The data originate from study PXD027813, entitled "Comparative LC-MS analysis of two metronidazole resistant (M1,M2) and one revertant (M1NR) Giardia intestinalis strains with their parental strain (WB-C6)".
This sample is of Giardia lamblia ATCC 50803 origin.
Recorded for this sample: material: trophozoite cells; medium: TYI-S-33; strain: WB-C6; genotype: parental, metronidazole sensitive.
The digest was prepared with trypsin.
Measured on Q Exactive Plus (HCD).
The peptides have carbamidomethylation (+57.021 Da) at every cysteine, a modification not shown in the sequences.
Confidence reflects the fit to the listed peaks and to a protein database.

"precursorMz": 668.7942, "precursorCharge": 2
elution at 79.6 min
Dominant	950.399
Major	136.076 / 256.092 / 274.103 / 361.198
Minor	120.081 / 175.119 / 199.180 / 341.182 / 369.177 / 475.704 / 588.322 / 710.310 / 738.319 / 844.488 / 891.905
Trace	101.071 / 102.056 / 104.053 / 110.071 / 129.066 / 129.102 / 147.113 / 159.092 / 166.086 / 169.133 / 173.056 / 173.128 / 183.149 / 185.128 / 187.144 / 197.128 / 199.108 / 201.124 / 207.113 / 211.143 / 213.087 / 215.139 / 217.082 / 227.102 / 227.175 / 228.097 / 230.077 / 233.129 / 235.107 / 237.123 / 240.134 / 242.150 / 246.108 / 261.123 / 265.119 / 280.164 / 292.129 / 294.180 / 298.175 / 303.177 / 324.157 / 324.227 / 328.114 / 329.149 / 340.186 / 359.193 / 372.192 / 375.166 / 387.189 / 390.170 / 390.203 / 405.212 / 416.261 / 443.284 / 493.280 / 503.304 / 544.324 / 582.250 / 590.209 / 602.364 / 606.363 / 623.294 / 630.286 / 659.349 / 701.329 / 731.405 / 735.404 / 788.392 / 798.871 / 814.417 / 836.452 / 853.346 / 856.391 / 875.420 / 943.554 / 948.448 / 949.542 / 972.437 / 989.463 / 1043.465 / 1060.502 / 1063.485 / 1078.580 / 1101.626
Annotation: 120.081 = imm. F, 159.092 = imm. W, 173.056 = b2+, 175.119 = y1+, 183.149 = int(LP-CO), 187.144 = int(TL-CO), 197.128 = int(TL-H2O), 211.143 = int(LP), 213.087 = int(PD), 215.139 = int(TL), 217.082 = int(DT), 246.108 = a3+, 256.092 = b3-H2O+, 274.103 = b3+, 328.114 = int(PDD), 359.193 = a4+, 361.198 = y2+, 369.177 = b4-H2O+, 387.189 = b4+, 475.704 = y7++, 590.209 = int(PDDFD), 623.294 = y4+, 738.319 = y5+, 853.346 = y6+, 950.399 = y7+, 1063.485 = y8+
Peptide call: GDTLPDDFDWR, probability 0.99
PTMs: none
Elemental formula: C59H81N15O21
Theoretical neutral mass: 1335.5731 Da
Precursor mass error: +0.5 ppm
Share of listed intensity explained: 48%
Bonds covered: 8 of 10
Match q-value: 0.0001
Protein match: Dipeptidyl-peptidase I (GL50803_0014566, A8B4V5)
Protein's organism: Giardia intestinalis
Neutral mass: 1335.574 Da
Order taken from the database: G1-D2, F8-D9
Probably co-isolated: YAGTVLEVLGSAR, charge 2, m/z 668.37; its peaks: 235.107 = b2+, 292.129 = b3+, 602.364 = y6+, 731.405 = y7+, 844.488 = y8+, 943.554 = y9+, 1101.626 = y11+